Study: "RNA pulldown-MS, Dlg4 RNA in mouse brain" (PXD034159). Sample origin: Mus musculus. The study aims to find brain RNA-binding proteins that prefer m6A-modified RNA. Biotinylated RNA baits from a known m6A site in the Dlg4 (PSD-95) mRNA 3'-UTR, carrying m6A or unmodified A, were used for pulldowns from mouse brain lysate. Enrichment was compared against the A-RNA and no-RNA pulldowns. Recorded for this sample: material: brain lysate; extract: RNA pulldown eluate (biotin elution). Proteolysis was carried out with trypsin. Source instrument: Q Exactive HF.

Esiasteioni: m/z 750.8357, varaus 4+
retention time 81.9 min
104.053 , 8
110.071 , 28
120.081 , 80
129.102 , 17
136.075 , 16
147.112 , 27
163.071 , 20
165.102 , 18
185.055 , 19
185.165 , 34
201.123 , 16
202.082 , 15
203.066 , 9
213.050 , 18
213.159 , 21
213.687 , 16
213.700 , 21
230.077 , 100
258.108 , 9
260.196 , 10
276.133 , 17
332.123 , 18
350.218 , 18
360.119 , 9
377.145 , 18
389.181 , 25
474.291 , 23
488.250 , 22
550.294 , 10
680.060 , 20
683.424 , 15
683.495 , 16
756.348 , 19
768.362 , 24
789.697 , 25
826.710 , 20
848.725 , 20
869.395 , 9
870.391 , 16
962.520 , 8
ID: DNFQETM[+15.9949]EAMHIM[+15.9949]GFSHEEILSMLK
Estimated probability: 0.30
Close rivals: DNFQETMEAM[+15.9949]HIM[+15.9949]GFSHEEILSMLK (0.30); DNFQETM[+15.9949]EAM[+15.9949]HIMGFSHEEILSMLK (0.25)
The doubt is over which residue is modified.
Observed mass: 2999.314 Da
Ions assigned (first sequence): 104.05 (M immonium) | 110.07 (H immonium) | 120.08 (F immonium) | 129.10 (y1-H2O) | 147.11 (y1) | 201.12 (int LS) | 202.08 (a2) | 213.05 (b2-NH3) | 230.08 (b2) | 258.11 (int QE) | 260.20 (y2) | 276.13 (int FQ) | 360.12 (b3-NH3) | 377.15 (b3) | 550.29 (y9^2) | 789.70 (y20^3) | 962.52 (y8)